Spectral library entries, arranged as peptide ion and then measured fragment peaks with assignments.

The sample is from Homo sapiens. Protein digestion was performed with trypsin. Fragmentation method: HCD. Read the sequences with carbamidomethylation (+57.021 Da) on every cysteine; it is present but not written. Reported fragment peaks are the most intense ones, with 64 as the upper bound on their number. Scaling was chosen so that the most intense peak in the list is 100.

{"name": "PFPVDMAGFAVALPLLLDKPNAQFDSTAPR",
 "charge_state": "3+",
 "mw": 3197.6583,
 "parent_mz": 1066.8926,
 "data": [[120.081,17,"F immonium"],[129.102,9],[169.134,41,"internal-PV-CO"],[183.149,14,"internal-LP-CO"],[197.128,17,"internal-PV"],[211.144,22,"internal-LP"],[217.133,57,"a2"],[226.119,6],[242.150,7,"internal-AVA"],[245.128,34,"b2"],[255.145,8,"y2-NH3"],[272.172,10,"y2"],[276.134,8,"internal-QF"],[312.155,100,"internal-PVD"],[314.150,5],[324.228,23,"internal-LPL"],[342.177,8,"b3"],[344.196,6,"internal-FPV"],[347.171,9,"internal-AQF"],[367.197,7],[383.192,5],[409.318,5],[437.312,8,"internal-LPLL"],[441.251,11,"b4"],[443.196,14,"internal-PVDM"],[444.193,4],[446.242,8],[459.223,4,"internal-FPVD"],[486.237,6],[508.349,6],[510.272,7],[514.233,12,"internal-PVDMA"],[514.302,4],[517.269,5],[531.287,61,"y5"],[538.266,5,"b5-H2O"],[552.339,21,"internal-PLLLD"],[556.277,10,"b5"],[559.327,5],[602.290,6,"y11 2+"],[616.280,5],[646.316,5,"y6"],[666.336,10,"y12 2+"],[680.434,11,"internal-PLLLDK"],[718.323,6],[789.359,8],[793.383,6,"y7"],[888.427,5],[942.005,24,"y17 2+"],[959.465,6],[992.478,4,"y9"],[998.548,6,"b19 2+"],[1034.067,8,"y19 2+"],[1035.056,5],[1083.601,6,"y20 2+"],[1119.118,7,"y21 2+"],[1193.154,4],[1203.576,61,"b12"],[1221.171,9,"y23 2+"],[1256.691,5,"y24 2+"],[1331.671,21,"y12"],[1446.697,11,"y13"],[1559.783,7,"y14"],[1883.008,17,"y17"]]}
Assignment confidence: very high

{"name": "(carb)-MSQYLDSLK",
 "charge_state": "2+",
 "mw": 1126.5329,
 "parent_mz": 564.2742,
 "data": [[120.081,18],[129.102,43,"y1-H2O"],[130.086,17,"y1-NH3"],[136.076,36,"Y immonium"],[146.064,9],[147.059,58,"a1"],[147.113,55,"y1"],[157.134,8],[158.027,11],[159.092,11],[173.128,12,"internal-SL-CO"],[175.054,79,"b1"],[175.119,24],[181.061,9],[187.144,11],[191.086,16],[198.088,10,"internal-SQ-H2O"],[201.124,13,"internal-SL"],[207.113,12],[209.104,11],[216.098,47,"internal-SQ"],[219.080,13],[227.049,12],[229.119,11,"internal-LD"],[244.076,8,"b2-H2O"],[247.109,9],[249.160,13,"internal-YL-CO"],[251.150,12],[260.197,29,"y2"],[261.102,11],[262.085,16,"b2"],[264.135,9],[270.145,9],[276.156,10],[277.156,11,"internal-YL"],[294.181,9],[298.140,15,"internal-LDS-H2O"],[316.151,20,"internal-LDS"],[322.188,13],[329.128,11],[347.228,59,"y3"],[355.109,9],[379.160,25,"internal-SQY"],[392.184,13,"internal-YLD"],[424.731,14,"y7-H2O 2+"],[445.222,9],[450.247,11],[461.205,14],[462.255,72,"y4"],[475.223,9],[479.216,13,"internal-YLDS"],[550.302,8],[572.244,9],[575.340,74,"y5"],[589.264,11],[687.361,8],[738.403,100,"y6"],[848.457,11,"y7-H2O"],[849.434,29,"y7-NH3"],[866.460,19,"y7"],[900.451,12],[918.464,9],[953.493,87,"y8"],[963.489,15]]}
Assignment confidence: very high

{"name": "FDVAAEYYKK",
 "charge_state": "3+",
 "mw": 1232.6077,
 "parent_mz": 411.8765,
 "data": [[115.087,7],[120.081,100,"F immonium"],[127.087,4],[129.102,24,"y1-H2O"],[130.086,5,"y1-NH3"],[136.076,14,"Y immonium"],[142.086,3],[143.082,6],[143.118,10],[146.097,2],[147.113,6,"y1"],[155.118,5],[169.097,4],[171.113,9],[173.092,3],[173.129,4],[175.119,3],[183.113,9],[187.108,47],[191.118,6],[201.087,5],[211.108,2],[215.103,15],[217.097,27],[226.155,5],[235.108,13,"a2"],[255.145,6],[257.197,3,"y2-H2O"],[263.103,12,"b2"],[272.126,4,"internal-AAE"],[272.172,11],[275.208,10,"y2"],[286.140,6,"internal-DVA"],[292.165,13],[293.114,3],[299.139,4],[306.179,5],[312.192,5],[325.223,7],[327.134,2],[327.700,6],[356.687,5,"y5-H2O 2+"],[362.171,2,"b3"],[363.219,15],[364.150,7,"internal-AEY"],[385.256,4],[391.232,3],[401.211,4,"y6 2+"],[435.187,3,"internal-AAEY"],[436.729,4,"y7 2+"],[438.271,9,"y3"],[472.288,38],[482.272,2],[499.218,2],[571.355,5],[598.252,2],[601.335,13,"y4"],[611.351,4],[682.388,14],[712.367,3,"y5-H2O"],[725.430,11],[730.378,8,"y5"],[801.414,12,"y6"],[872.451,15,"y7"]]}
Assignment confidence: very high